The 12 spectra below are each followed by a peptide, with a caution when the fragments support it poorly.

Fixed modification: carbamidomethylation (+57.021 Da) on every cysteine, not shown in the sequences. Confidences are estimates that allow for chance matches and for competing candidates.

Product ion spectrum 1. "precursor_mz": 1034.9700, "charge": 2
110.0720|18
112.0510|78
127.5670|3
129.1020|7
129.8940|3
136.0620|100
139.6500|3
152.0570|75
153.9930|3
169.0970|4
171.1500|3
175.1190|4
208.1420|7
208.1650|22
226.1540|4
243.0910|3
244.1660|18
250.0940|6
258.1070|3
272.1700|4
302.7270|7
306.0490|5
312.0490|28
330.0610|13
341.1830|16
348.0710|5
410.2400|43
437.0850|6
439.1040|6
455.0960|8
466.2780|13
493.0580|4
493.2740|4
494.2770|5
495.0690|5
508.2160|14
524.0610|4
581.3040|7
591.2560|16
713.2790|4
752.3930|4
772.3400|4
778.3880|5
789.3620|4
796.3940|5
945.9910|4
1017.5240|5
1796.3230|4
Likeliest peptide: VVTGHSNTVSVTPTT(+79.97)PS(+79.97)PK
Assignment confidence: 70%
Not ruled out: VVTGHSNTVSVT(+79.97)PTTPS(+79.97)PK (10%); VVTGHSNTVS(+79.97)VTPTTPS(+79.97)PK (5%)
The site of the modification is ambiguous.
Source protein: Development and carotenogenesis control-1 protein (dcc-1, Q7SFA8)
Protein's organism: Neurospora crassa
Precursor neutral mass: 2067.925 Da
Fragment ions (top candidate):
imm. H	110.0720
y1-H2O	129.1020
a2	171.1500
y2-H2O	226.1540
y2	244.1660
y4-H3PO4	410.2400
a5	466.2780
b5	494.2770
y4	508.2160
b6	581.3040
y5-H3PO4	591.2560
b8-H2O	778.3880
b8	796.3940

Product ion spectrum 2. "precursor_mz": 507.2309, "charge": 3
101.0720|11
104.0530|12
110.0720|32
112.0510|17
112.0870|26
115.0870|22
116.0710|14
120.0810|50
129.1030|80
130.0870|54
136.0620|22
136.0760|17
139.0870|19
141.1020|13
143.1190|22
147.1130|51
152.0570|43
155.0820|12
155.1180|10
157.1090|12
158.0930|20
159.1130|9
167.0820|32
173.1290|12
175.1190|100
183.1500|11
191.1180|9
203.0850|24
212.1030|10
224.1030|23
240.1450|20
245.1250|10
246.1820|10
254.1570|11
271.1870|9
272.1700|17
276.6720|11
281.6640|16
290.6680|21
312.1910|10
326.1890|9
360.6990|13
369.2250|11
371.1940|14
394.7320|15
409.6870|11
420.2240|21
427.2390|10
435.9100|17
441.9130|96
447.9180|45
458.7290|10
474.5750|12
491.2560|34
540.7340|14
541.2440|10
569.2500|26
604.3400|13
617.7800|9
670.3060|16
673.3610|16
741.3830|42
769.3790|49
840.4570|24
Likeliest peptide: RRPS(+79.97)TAS(+79.97)IASASR
Assignment confidence: 95%
Not ruled out: RRPST(+79.97)AS(+79.97)IASASR (5%)
The site of the modification is ambiguous.
PTMs: phosphorylation on S4 and phosphorylation on S7
Calculated monoisotopic mass: 1518.6705 Da
Mass error: +0.2 ppm
Source protein: Hemolysin-III channel protein Izh2 (NCU04987, Q7S0E1)
Protein's organism: Neurospora crassa
Precursor neutral mass: 1518.671 Da
Stretches of unproven order: P3-S7, S10-S12
Fragment ions (top candidate):
imm. R-NH3	112.0870
b2 2+	157.1090
y1-NH3	158.0930
y1	175.1190
b4-H3PO4 2+	240.1450
y2-NH3	245.1250
b5-H3PO4 2+	290.6680
b6-H3PO4 2+	326.1890
b7-H3PO4 2+	409.6870
y4	420.2240
precursor-H3PO4 3+	474.5750
y5	491.2560
y6	604.3400
y7-H3PO4	673.3610

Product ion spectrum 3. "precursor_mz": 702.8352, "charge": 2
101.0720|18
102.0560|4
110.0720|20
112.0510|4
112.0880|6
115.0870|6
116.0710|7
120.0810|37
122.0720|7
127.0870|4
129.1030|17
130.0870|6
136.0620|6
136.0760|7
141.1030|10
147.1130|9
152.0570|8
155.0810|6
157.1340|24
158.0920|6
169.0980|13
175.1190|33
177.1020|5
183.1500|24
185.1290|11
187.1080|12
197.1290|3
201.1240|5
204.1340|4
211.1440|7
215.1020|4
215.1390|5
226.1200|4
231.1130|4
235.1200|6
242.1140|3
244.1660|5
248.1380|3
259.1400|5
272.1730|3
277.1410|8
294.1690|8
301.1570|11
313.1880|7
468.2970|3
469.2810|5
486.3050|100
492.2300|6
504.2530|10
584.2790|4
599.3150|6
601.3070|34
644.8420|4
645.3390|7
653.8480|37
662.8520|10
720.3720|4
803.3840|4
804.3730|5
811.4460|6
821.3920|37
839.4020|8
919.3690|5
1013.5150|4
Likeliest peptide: HRES(+79.97)TLDPLTR
Assignment confidence: 65%
Not ruled out: HREST(+79.97)LDPLTR (25%)
The site of the modification is ambiguous.
Source protein: Vacuolar membrane PQ loop repeat protein (gpr-6, Q1K6E4)
Protein's organism: Neurospora crassa
Precursor neutral mass: 1403.656 Da
Fragment ions (top candidate):
imm. E	102.0560
imm. H	110.0720
imm. R-NH3	112.0880
y1-NH3	158.0920
y1	175.1190
y2-NH3	259.1400
b2-NH3	277.1410
b2	294.1690
y4-H2O	468.2970
y4-NH3	469.2810
y4	486.3050
b4-H3PO4	492.2300
precursor-H3PO4 2+	653.8480
b7-H3PO4	821.3920
b7	919.3690
y9-H3PO4	1013.5150

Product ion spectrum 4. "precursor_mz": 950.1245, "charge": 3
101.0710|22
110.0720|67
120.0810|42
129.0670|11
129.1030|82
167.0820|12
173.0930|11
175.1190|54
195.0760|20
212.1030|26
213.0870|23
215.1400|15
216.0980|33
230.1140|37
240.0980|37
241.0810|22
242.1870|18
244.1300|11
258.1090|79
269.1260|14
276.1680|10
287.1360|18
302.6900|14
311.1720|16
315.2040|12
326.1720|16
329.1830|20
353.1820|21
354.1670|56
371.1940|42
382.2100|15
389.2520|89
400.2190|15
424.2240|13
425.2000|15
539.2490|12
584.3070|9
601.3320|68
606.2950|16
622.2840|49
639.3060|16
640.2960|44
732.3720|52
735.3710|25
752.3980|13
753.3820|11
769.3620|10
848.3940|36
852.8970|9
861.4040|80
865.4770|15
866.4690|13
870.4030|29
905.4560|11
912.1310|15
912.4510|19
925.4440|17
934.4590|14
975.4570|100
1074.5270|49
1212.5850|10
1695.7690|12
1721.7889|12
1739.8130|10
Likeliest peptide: QELANTLLKPSTSS(+79.97)SHVNEMPDLTR
Assignment confidence: 25%
Not ruled out: QELANTLLKPS(+79.97)TSSSHVNEMPDLTR (20%); QELANTLLKPSTSSS(+79.97)HVNEMPDLTR (20%); QELANTLLKPSTS(+79.97)SSHVNEMPDLTR (20%)
The site of the modification is ambiguous.
Source protein: Protein BZZ1 (NCU01161, Q1K869)
Protein's organism: Neurospora crassa
Precursor neutral mass: 2847.352 Da
Fragment ions (top candidate):
a1	101.0710
imm. H	110.0720
y1	175.1190
int. PD	213.0870
int. TL	215.1400
int. NT	216.0980
a2	230.1140
b2-H2O	240.0980
b2-NH3	241.0810
int. LK	242.1870
y4-NH3 2+	244.1300
b2	258.1090
int. ANT-H2O	269.1260
y2	276.1680
int. ANT	287.1360
int. NTL-H2O	311.1720
int. PDL	326.1720
int. NTL	329.1830
b3-H2O	353.1820
b3-NH3	354.1670
b3	371.1940
y3	389.2520
int. LANT	400.2190
b4-H2O	424.2240
b4-NH3	425.2000
b5-NH3	539.2490
y5-NH3	584.3070
y5	601.3320
y10 2+	606.2950
b6-H2O	639.3060
b6-NH3	640.2960
y6	732.3720
b7-H2O	752.3980
b7-NH3	753.3820
b8-H2O	865.4770
b8-NH3	866.4690
y16-H3PO4 2+	870.4030
y17-H3PO4 2+	934.4590
y8	975.4570
y9	1074.5270
y16-H3PO4	1739.8130

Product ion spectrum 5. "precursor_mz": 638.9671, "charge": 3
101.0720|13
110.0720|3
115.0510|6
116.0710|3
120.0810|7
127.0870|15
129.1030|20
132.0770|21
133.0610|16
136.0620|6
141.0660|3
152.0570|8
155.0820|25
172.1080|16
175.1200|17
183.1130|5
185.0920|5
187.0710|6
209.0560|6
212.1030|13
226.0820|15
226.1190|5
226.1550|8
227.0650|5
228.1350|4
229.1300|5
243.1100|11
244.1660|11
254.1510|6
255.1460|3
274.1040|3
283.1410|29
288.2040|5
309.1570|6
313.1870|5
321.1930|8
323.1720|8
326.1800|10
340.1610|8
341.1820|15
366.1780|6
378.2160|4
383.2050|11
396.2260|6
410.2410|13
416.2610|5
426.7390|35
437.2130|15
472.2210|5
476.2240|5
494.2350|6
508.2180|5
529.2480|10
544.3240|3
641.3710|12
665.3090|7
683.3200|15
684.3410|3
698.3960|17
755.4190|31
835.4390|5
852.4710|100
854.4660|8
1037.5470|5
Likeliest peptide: AS(+79.97)LSMGPGPGQPGGPQQIR
Assignment confidence: 65%
Not ruled out: ASLS(+79.97)MGPGPGQPGGPQQIR (35%)
The site of the modification is ambiguous.
Source protein: Fungal specific transcription factor (col-26, Q1K639)
Protein's organism: Neurospora crassa
Precursor neutral mass: 1913.879 Da
Fragment ions (top candidate):
imm. Q	101.0720
int. GG	115.0510
int. GP-CO	127.0870
b2-H3PO4	141.0660
int. GP	155.0820
y1	175.1200
int. GPG	212.1030
int. QP	226.1190
b3-H3PO4	254.1510
int. PGQ	283.1410
y2	288.2040
int. GPGP	309.1570
y5 2+	321.1930
int. GPGQ	340.1610
b4-H3PO4	341.1820
y7 2+	378.2160
y3	416.2610
y8 2+	426.7390
int. PGPGQ	437.2130
b5-H3PO4	472.2210
int. PGQPGG	494.2350
b6-H3PO4	529.2480
y4	544.3240
y5	641.3710
b8-H3PO4	683.3200
y6	698.3960
y7	755.4190
y8-NH3	835.4390
y8	852.4710
y10	1037.5470

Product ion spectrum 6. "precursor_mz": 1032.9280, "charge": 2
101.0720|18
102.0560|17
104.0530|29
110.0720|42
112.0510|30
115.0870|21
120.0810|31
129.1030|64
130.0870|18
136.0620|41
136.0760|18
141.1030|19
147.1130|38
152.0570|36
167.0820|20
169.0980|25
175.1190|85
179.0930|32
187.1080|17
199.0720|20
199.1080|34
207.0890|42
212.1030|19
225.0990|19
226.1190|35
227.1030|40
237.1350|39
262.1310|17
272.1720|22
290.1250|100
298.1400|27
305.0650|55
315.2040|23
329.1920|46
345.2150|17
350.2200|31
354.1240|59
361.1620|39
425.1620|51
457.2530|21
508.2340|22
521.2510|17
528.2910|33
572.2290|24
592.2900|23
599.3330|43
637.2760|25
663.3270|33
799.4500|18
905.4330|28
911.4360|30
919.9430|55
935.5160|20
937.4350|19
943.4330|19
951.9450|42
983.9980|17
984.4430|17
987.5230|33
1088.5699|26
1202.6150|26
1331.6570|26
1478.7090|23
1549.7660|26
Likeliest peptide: S(+79.97)HM(+15.99)AFENTSTSIAAAQM(+15.99)R
Assignment confidence: 85%
PTMs: phosphorylation on S1, oxidation on M3 and oxidation on M17
Calculated monoisotopic mass: 2063.8442 Da
Mass error: -1.3 ppm
Source protein: UTP--glucose-1-phosphate uridylyltransferase (NCU02797, Q7SEL5)
Protein's organism: Neurospora crassa
Precursor neutral mass: 2063.841 Da
Stretches of unproven order: S1-H2, M3-I12, A15-M17
Fragment ions:
imm. Q	101.0720
imm. E	102.0560
imm. M	104.0530
imm. H	110.0720
imm. F	120.0810
y1	175.1190
b2-H3PO4	207.0890
b2	305.0650
b3-H3PO4	354.1240
b4-H3PO4	425.1620
y4-CH4SO	457.2530
y4	521.2510
y5-CH4SO	528.2910
b5-H3PO4	572.2290
y5	592.2900
y6	663.3270
y10-CH4SO	987.5230
y11-CH4SO	1088.5699
y12-CH4SO	1202.6150
y13-CH4SO	1331.6570
y15-CH4SO	1549.7660

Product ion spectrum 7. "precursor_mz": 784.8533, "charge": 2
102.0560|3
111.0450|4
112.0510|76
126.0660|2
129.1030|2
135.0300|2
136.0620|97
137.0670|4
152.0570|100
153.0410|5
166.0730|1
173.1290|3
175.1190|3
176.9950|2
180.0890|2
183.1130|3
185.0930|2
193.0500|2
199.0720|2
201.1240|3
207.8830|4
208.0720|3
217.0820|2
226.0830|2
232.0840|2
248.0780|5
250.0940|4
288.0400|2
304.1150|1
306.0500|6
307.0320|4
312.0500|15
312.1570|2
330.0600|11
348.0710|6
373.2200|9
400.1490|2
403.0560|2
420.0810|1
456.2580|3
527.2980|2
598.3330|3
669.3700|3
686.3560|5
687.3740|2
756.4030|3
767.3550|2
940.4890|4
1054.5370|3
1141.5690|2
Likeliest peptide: LSESGGPSSAAAT(+79.97)PTR
Assignment confidence: 90%
PTMs: phosphorylation on T13
Calculated monoisotopic mass: 1567.6879 Da
Mass error: +2.6 ppm
Source protein: High mobility group protein (NCU02819, V5IQP5)
Protein's organism: Neurospora crassa
Precursor neutral mass: 1567.692 Da
Stretches of unproven order: L1-S2, E3-S9, A10-T13, P14-T15
Fragment ions:
imm. E	102.0560
a2	173.1290
y1	175.1190
b2-H2O	183.1130
b2	201.1240
b3-H2O	312.1570
y3	373.2200
y4-H3PO4	456.2580
y5-H3PO4	527.2980
y6-H3PO4	598.3330
y7-H3PO4	669.3700
y8-H3PO4	756.4030
y7	767.3550
y10-H3PO4	940.4890
y12-H3PO4	1054.5370
y13-H3PO4	1141.5690

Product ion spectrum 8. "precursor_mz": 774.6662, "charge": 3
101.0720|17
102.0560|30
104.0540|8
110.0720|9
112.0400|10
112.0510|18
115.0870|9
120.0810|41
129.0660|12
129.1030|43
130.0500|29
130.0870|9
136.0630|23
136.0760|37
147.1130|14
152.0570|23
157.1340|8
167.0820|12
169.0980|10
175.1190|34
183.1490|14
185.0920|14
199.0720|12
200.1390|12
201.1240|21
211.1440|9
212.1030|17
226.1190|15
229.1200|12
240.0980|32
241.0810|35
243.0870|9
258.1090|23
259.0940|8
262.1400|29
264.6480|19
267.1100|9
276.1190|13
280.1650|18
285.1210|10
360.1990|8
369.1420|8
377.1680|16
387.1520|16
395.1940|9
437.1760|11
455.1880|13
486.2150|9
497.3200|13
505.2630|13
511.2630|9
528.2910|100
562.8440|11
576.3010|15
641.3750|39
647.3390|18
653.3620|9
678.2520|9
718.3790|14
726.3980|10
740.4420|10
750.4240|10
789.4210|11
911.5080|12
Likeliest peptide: S(+79.97)SGASTPNYGMDYGNVLPAGQR
Assignment confidence: 20%
Not ruled out: SSGASTPNYGMDY(+79.97)GNVLPAGQR (20%); SSGAST(+79.97)PNYGMDYGNVLPAGQR (15%); SS(+79.97)GASTPNYGMDYGNVLPAGQR (10%)
The site of the modification is ambiguous.
Precursor neutral mass: 2320.977 Da
Fragment ions (top candidate):
imm. Q	101.0720
imm. M	104.0540
imm. Y	136.0760
y1	175.1190
int. PAG	226.1190
y5 2+	264.6480
b4-H3PO4	285.1210
y3	360.1990
y5-NH3	511.2630
y5	528.2910
y6	641.3750
int. PNYGMD	678.2520
y7	740.4420
y9	911.5080

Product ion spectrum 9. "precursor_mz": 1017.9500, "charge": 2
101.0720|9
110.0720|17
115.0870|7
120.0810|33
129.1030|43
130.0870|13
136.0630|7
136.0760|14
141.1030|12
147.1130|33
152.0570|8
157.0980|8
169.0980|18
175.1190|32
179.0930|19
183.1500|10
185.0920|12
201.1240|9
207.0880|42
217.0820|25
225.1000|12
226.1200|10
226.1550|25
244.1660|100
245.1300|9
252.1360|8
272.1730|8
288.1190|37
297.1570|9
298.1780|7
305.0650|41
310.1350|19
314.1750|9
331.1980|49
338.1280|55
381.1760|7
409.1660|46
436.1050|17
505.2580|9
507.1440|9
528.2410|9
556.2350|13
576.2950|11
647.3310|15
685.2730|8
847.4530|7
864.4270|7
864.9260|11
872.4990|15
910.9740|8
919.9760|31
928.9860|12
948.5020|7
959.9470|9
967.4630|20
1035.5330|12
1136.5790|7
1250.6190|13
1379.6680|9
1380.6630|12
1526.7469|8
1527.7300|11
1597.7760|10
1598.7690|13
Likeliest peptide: SEAIAS(+79.97)SRNS(+79.97)PLSMLSPK
Assignment confidence: 50%
Not ruled out: SEAIASS(+79.97)RNS(+79.97)PLSMLSPK (25%); SEAIAS(+79.97)S(+79.97)RNSPLSMLSPK (10%)
The site of the modification is ambiguous.
Source protein: SURF6-domain-containing protein (NCU06090, Q7S482)
Protein's organism: Neurospora crassa
Precursor neutral mass: 2033.885 Da
Fragment ions (top candidate):
y1-H2O	129.1030
y1-NH3	130.0870
y1	147.1130
b2	217.0820
y2-H2O	226.1550
y2	244.1660
b3	288.1190
int. PLS	298.1780
y3-NH3	314.1750
y3	331.1980
y8	872.4990

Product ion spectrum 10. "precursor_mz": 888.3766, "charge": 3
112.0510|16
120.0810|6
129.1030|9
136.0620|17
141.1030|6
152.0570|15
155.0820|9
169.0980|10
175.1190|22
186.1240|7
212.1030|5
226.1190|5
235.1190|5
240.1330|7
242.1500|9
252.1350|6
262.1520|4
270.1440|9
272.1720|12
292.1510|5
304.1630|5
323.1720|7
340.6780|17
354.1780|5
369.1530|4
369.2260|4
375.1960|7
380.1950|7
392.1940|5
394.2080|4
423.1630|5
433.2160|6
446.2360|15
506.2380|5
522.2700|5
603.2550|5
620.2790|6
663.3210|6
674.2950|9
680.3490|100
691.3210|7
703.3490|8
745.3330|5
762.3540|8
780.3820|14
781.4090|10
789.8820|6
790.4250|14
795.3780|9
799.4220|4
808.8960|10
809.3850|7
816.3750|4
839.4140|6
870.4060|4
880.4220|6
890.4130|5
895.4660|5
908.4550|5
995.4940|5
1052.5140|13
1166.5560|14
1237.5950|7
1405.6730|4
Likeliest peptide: SS(+79.97)LAS(+79.97)NNAAAGPGPAANGSLDPHAAER
Assignment confidence: 55%
Not ruled out: S(+79.97)SLAS(+79.97)NNAAAGPGPAANGSLDPHAAER (35%); S(+79.97)S(+79.97)LASNNAAAGPGPAANGSLDPHAAER (5%)
The site of the modification is ambiguous.
Source protein: VAD-4 (vad-4, Q7RWE7)
Protein's organism: Neurospora crassa
Precursor neutral mass: 2662.108 Da
Fragment ions (top candidate):
int. PA-CO	141.1030
int. GP	155.0820
int. PA	169.0980
y1	175.1190
int. GPG	212.1030
int. AGP	226.1190
int. PH	235.1190
int. PAA	240.1330
int. PGP	252.1350
b3-H3PO4	270.1440
y5 2+	292.1510
y2	304.1630
int. PGPA	323.1720
y6 2+	340.6780
int. PAAN	354.1780
y3	375.1960
int. PGPAA	394.2080
y4	446.2360
int. PHAAE	506.2380
y6-NH3	663.3210
y6	680.3490
y14 2+	703.3490
y16 2+	780.3820
y7	795.3780
y17 2+	808.8960
y8	908.4550
y9	995.4940
y10	1052.5140
y11	1166.5560
y12	1237.5950
y14	1405.6730

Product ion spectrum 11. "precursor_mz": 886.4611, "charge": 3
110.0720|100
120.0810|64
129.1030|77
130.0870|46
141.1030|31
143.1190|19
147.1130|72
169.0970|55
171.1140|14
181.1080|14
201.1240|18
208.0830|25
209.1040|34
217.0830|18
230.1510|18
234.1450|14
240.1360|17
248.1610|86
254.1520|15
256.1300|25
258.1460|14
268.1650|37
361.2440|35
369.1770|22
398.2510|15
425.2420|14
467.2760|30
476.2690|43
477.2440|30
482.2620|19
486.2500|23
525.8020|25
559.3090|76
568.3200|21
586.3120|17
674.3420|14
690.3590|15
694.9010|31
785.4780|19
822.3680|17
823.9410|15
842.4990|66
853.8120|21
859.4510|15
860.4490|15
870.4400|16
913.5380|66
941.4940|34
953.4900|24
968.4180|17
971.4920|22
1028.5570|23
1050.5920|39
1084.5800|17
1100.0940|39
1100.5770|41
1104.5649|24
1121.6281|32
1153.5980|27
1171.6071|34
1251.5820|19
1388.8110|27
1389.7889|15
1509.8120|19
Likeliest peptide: RIQS(+79.97)TSSGATLSPAVAHAGPVIDITK
Assignment confidence: 50%
Not ruled out: RIQSTS(+79.97)SGATLSPAVAHAGPVIDITK (20%); RIQST(+79.97)SSGATLSPAVAHAGPVIDITK (15%); RIQSTSS(+79.97)GATLSPAVAHAGPVIDITK (15%)
The site of the modification is ambiguous.
Source protein: Phosphoglycerate mutase family domain-containing protein (NCU01845, V5IN65)
Protein's organism: Neurospora crassa
Precursor neutral mass: 2656.361 Da
Fragment ions (top candidate):
imm. H	110.0720
y1-H2O	129.1030
y1-NH3	130.0870
int. PA-CO	141.1030
int. AV-CO	143.1190
y1	147.1130
int. PA	169.0970
int. AV	171.1140
int. AH-CO	181.1080
int. LS	201.1240
int. AH	209.1040
y2-H2O	230.1510
y2	248.1610
int. GPV	254.1520
int. SPA	256.1300
int. PAV	268.1650
y3	361.2440
b3	398.2510
int. PVID	425.2420
b4-H3PO4	467.2760
y4	476.2690
b10-H3PO4 2+	486.2500
y10 2+	525.8020
b5-H3PO4	568.3200
b12-H3PO4 2+	586.3120
y14 2+	694.9010
y7	785.4780
b17-H3PO4 2+	823.9410
y8	842.4990
precursor-H3PO4 3+	853.8120
b18-H3PO4 2+	859.4510
b9-H3PO4	870.4400
y9	913.5380
b9	968.4180
b10-H3PO4	971.4920
y10	1050.5920
b11-H3PO4	1084.5800
b23-H3PO4 2+	1100.0940
y11	1121.6281
b12-H3PO4	1171.6071
b12-H2O	1251.5820
b16-H3PO4	1509.8120

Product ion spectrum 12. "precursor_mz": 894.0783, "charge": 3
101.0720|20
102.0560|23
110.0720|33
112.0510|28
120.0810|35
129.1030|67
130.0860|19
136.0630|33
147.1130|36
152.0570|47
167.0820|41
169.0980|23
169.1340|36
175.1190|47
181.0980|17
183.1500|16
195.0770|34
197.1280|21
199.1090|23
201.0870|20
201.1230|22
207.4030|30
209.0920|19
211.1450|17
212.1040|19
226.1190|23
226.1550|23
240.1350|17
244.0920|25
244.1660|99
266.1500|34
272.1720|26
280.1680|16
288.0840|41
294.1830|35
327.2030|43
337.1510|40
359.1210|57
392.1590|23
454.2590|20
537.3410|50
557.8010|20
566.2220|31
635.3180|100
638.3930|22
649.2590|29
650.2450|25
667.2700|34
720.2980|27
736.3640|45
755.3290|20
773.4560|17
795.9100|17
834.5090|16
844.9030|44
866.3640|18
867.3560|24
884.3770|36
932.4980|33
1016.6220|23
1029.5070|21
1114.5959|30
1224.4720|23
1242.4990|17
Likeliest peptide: QPQNDTAEAGDDLIIS(+79.97)PVTPLT(+79.97)PK
Assignment confidence: 90%
PTMs: phosphorylation on S16 and phosphorylation on T22
Calculated monoisotopic mass: 2679.2082 Da
Mass error: +1.8 ppm
Source protein: Uncharacterized protein (NCU07192, Q1K5V2)
Protein's organism: Neurospora crassa
Precursor neutral mass: 2679.213 Da
Stretches of unproven order: Q1-P2, Q3-A7, A9-D12, L13-V18, P20-T22
Fragment ions:
a1	101.0720
imm. E	102.0560
y1-H2O	129.1030
y1-NH3	130.0860
y1	147.1130
int. PV-CO	169.1340
int. TP-H2O	181.0980
int. PL-CO	183.1500
int. PV	197.1280
int. TP	199.1090
int. AE	201.0870
int. VT	201.1230
b2-NH3	209.0920
int. PL	211.1450
b2	226.1190
y2-H2O	226.1550
int. AGD	244.0920
y2	244.1660
int. GDD	288.0840
y3-H3PO4	327.2030
b3-NH3	337.1510
int. AGDD	359.1210
int. PLT(+79.97)	392.1590
y5-H3PO4	537.3410
y10-H3PO4 2+	557.8010
b5-NH3	566.2220
y5	635.3180
y6-H3PO4	638.3930
b6-NH3	667.2700
y6	736.3640
b7	755.3290
y8-H3PO4	834.5090
b8-H2O	866.3640
b8-NH3	867.3560
b8	884.3770
y10-H3PO4	1114.5959
b12-H2O	1224.4720
b12	1242.4990

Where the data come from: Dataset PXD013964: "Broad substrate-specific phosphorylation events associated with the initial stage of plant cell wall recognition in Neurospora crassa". The sample is from Neurospora crassa. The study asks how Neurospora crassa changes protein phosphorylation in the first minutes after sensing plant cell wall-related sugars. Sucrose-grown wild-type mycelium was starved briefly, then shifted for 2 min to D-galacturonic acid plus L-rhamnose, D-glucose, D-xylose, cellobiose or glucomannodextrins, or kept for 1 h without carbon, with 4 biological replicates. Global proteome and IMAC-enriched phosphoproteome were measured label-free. Peptides were produced with trypsin as the protease. Instrument | Q Exactive.